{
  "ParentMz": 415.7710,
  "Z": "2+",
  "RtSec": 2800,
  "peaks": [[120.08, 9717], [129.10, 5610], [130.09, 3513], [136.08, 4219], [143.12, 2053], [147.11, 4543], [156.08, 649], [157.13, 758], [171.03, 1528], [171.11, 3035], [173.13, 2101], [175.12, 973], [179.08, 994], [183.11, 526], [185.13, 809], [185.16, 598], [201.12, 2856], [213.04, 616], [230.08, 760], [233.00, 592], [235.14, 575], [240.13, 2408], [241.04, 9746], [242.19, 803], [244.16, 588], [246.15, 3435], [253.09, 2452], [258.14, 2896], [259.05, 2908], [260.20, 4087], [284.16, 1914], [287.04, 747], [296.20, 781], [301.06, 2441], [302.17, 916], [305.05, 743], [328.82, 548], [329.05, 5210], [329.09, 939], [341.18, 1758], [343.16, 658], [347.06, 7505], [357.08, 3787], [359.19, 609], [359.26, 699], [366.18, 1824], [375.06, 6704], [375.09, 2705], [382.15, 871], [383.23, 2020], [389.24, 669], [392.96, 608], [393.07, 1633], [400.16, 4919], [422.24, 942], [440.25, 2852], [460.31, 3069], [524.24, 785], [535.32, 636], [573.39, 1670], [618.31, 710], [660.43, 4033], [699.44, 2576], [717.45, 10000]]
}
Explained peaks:
147.11 → y1 +K
260.20 → y2 +L
359.26 → y3 +V
460.31 → y4 +T
573.39 → y5 +L
660.43 → y6 +S
717.45 → y7 +G
171.11 → b2 +LG
258.14 → b3 +S
129.10 → y1-H2O
130.09 → y1-NH3
242.19 → y2-H2O
699.44 → y7-H2O
240.13 → b3-H2O
143.12 → a2
284.16 → internal SLT-H2O
302.17 → internal SLT
359.19 → internal GSLT
Call: LGSLTVLK 99%
Modifications: none; Chemical formula: C38H71N9O11; Precursor mass error: +0.2 ppm; Share of listed intensity explained: 35%; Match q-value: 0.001; Source protein: mRNA-binding protein PUF2 (PUF2, Q12221); Neutral mass: 829.527 Da

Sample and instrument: Source organism: Saccharomyces cerevisiae. Sample conditions: strain: BY4742 derivative; material: purified oligosaccharyltransferase complex; genotype: OST3 complex only (ost6 deletion, OST3 overexpression, OST4-1D4 tag); extract: tryptic peptides, EndoH deglycosylated. The digesting enzyme was trypsin. Tandem mass spectra were obtained on Q Exactive by means of HCD fragmentation.